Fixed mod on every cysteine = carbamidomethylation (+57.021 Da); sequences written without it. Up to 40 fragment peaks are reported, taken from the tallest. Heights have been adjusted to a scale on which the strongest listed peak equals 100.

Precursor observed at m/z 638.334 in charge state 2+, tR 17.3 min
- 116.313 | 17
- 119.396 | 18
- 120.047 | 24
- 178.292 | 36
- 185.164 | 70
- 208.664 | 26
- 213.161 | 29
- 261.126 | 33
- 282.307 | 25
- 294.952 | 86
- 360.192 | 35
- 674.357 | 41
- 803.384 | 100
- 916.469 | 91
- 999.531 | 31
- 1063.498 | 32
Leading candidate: VLM[Oxidation]IEAQAGEAK, 0.90
Chemical formula: C54H94N14O19S
Cleavages seen: 4 of 11
Protein: Nuclear mitotic apparatus protein 1 S homeolog isoform X1 (numa1.S, A0A1L8HBI9)
Location: 883-894
Observed mass: 1274.653 Da
Residues the ladder does not order: V1-L2, A6-K12
Peak assignments: 185.164 a2, 213.161 b2, 261.126 int(LM[Oxidation]), 360.192 b3, 674.357 y7, 803.384 y8, 916.469 y9, 1063.498 y10

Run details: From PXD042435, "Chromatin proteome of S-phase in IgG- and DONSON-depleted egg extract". Species: Xenopus laevis. Protein cleavage by trypsin. Data acquired on Orbitrap Fusion Lumos.